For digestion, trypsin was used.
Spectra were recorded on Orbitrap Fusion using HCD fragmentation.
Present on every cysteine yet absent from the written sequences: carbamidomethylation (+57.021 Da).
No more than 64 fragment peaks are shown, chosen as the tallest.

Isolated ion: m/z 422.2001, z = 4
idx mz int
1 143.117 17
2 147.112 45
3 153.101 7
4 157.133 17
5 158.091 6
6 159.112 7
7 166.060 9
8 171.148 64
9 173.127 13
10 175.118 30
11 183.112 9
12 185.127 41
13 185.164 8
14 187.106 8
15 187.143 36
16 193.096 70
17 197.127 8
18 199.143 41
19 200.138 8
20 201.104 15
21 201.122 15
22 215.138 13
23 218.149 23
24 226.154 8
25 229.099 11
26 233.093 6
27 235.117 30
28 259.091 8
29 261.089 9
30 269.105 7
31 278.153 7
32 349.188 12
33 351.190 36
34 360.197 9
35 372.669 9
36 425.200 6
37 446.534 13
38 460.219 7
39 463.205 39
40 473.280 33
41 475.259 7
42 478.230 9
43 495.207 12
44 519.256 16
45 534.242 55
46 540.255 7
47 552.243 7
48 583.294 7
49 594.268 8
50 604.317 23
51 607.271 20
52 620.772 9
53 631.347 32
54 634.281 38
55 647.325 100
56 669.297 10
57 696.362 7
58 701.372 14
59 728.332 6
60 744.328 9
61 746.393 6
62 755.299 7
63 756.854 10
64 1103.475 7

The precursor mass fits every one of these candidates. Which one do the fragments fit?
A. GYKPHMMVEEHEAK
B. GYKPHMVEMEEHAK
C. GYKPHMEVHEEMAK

Option C, GYKPHMEVHEEMAK.

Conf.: 99%
Annotation: y1 = 147.11, a2 = 193.10, y2-H2O = 200.14, y2-NH3 = 201.12, y2 = 218.15, b3 = 349.19, y6^2+ = 372.67, b11^3+ = 446.53, y4-H2O = 460.22, y4 = 478.23, b9^2+ = 540.26, y9^2+ = 552.24, b5 = 583.29, int. PHMEV = 594.27, y5 = 607.27, y10^2+ = 620.77, b11^2+ = 669.30, y6 = 744.33, y9 = 1103.48